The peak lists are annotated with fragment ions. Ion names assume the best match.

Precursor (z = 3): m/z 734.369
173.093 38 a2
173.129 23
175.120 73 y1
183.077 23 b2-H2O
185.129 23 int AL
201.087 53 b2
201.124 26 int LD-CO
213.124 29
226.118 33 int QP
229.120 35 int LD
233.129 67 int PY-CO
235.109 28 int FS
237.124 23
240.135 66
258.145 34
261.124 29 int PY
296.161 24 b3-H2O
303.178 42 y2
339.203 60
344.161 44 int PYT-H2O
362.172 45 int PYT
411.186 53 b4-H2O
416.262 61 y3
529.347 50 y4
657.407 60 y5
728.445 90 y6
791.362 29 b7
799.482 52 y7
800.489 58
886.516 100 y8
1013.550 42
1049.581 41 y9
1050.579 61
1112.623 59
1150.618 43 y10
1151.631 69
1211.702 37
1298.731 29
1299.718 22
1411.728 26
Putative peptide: EALDFSQPYTYSAAQLIQR (near certain)
Chemical formula: C99H149N25O32 | Theoretical neutral mass: 2200.0800 Da | Bonds covered: 12 of 18 | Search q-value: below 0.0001 | Observed mass: 2200.085 Da | Residues the ladder does not order: E1-A2, L3-Q7, P8-Y9

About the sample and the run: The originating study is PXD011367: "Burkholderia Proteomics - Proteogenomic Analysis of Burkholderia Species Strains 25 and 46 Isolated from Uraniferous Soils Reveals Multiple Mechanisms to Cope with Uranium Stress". Sample: Burkholderia sp. H5.7(2011). Experimental condition: strain: SRS-46; genome: SAMN08567954; material: cells; treatment: uranyl nitrate; dose: 1000 µM uranium; time: 1 day; medium: 4 M medium with 0.04% yeast extract. The proteins had been digested by trypsin. Instrument: Q Exactive.